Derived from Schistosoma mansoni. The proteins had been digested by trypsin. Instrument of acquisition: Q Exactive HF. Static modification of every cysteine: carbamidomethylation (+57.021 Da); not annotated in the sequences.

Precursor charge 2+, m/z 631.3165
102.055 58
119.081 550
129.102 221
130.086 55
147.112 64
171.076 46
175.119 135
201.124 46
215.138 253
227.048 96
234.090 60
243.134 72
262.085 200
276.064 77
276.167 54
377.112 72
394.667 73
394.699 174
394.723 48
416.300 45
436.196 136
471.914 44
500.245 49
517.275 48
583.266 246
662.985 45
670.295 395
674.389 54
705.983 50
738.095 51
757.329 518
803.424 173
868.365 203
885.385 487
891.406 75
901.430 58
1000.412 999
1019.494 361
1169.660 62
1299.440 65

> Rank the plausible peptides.
IETDEEELRK
Confidence: very strong

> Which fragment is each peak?
102.055 [imm. E], 129.102 [y1-H2O], 130.086 [y1-NH3], 147.112 [y1], 215.138 [a2], 243.134 [b2], 416.300 [y3], 674.389 [y5], 803.424 [y6], 901.430 [y7-NH3], 1019.494 [y8]